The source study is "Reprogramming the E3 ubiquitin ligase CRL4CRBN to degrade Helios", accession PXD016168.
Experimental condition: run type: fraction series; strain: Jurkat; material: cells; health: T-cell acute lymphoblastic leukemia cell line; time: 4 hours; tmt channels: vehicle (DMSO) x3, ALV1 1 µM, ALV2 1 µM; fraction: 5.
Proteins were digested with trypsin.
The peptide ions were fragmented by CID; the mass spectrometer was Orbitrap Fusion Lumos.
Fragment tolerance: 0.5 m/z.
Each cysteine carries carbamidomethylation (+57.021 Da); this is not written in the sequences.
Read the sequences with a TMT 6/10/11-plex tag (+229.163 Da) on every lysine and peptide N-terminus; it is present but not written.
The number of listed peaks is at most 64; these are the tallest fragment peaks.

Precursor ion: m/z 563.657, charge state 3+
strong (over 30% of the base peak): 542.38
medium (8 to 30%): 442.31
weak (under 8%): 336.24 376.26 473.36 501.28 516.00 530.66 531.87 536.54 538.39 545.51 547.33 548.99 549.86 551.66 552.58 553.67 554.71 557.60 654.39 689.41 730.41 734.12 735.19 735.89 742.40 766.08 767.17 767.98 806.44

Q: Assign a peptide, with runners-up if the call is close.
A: TALRPDM(ox)WPK (99%)

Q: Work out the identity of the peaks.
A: 442.31 -> b6(2+), 473.36 -> y2, 516.00 -> b7(2+), 806.44 -> y4

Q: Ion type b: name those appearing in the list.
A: b6 and b7.